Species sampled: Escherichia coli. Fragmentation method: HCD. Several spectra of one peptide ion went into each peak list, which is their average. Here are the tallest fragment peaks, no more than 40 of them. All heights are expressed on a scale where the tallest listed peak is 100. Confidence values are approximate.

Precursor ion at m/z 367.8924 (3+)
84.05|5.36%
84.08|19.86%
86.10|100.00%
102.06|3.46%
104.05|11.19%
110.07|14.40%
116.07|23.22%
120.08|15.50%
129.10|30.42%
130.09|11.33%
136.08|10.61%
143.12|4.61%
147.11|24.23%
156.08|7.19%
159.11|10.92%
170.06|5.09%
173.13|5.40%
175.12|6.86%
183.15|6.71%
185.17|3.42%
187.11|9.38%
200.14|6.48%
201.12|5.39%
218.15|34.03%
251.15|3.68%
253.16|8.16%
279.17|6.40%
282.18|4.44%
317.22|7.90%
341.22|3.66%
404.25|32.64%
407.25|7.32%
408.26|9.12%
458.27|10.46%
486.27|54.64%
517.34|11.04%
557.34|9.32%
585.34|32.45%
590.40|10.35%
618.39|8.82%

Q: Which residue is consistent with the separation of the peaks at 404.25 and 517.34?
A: The gap amounts to 113.09; the matching residue is leucine or isoleucine (L/I) at residue mass 113.08.

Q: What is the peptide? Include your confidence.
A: LRSEVLSVAK
Certainty: 99%
Competing matches: -

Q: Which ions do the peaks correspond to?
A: 84.05 immonium E-H2O | 84.08 immonium K-NH3 | 86.10 immonium L/I | 102.06 immonium E | 129.10 y1-H2O | 130.09 y1-NH3 | 147.11 y1 | 159.11 y3^2 | 187.11 SV internal | 200.14 y2-H2O | 201.12 y2-NH3 | 218.15 y2 | 253.16 b2-NH3 | 317.22 y3 | 404.25 y4 | 458.27 a4 | 486.27 b4 | 517.34 y5 | 557.34 a5 | 585.34 b5

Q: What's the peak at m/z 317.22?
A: m/z 317.22 is assigned as y3, that is, the last 3 residues (VAK), charge 1+.

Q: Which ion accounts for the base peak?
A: It is immonium L/I at m/z 86.10: the immonium ion of leucine or isoleucine.

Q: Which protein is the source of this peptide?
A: Ribosomal RNA dihydrouridine synthase (rdsA, P37631), residues 127 to 136.